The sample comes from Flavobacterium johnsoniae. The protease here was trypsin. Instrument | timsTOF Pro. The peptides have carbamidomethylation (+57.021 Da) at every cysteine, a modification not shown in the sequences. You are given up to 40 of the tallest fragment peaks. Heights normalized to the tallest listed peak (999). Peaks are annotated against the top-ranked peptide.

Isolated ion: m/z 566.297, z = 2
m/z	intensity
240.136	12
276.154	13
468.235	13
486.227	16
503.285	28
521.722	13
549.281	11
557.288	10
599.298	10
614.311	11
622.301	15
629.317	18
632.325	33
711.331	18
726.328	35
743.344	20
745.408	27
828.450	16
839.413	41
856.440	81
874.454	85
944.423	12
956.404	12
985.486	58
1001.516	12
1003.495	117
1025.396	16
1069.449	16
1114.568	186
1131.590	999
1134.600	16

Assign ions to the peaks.
240.136 [b2-18]; 276.154 [y2]; 503.285 [y4]; 557.288 [parent-18^2]; 614.311 [y5-18]; 629.317 [b5]; 632.325 [y5]; 726.328 [b6-17]; 745.408 [y6]; 828.450 [a7]; 839.413 [b7-17]; 856.440 [b7]; 874.454 [y7]; 985.486 [b8]; 1003.495 [y8]; 1131.590 [parent]

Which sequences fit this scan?
KEELENLEK, 0.99

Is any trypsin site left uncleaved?
It contains 1, located after K1.

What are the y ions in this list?
y2, y4, y5, y6, y7 and y8.

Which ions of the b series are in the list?
b5, b7 and b8.